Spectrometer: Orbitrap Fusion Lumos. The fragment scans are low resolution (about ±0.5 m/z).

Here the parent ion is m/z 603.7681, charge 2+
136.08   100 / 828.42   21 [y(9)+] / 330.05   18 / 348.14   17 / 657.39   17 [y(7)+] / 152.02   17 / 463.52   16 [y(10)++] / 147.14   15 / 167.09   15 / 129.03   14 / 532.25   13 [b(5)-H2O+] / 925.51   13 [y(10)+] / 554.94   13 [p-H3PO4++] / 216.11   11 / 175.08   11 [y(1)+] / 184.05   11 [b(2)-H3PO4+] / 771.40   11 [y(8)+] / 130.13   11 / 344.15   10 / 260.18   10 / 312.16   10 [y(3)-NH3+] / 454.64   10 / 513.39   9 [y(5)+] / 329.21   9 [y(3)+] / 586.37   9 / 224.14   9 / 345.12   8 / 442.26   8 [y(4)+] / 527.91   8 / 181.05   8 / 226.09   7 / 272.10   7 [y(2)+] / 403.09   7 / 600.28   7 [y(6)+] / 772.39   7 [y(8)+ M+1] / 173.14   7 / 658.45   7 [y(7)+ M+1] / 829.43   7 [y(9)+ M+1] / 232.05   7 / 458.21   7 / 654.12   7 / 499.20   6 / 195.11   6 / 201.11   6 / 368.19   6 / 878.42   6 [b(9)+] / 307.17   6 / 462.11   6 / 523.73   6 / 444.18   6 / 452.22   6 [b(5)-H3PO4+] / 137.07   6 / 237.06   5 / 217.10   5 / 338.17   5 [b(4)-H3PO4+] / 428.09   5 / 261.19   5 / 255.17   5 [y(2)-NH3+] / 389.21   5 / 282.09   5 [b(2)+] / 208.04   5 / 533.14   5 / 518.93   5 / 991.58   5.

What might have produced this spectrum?
- NS[+79.9663]PGNGSALGPR (very strong, 99%)

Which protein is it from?
Traf2 and NCK-interacting protein kinase (Tnik, P83510), residues 658 to 669.

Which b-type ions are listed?
b2 and b9.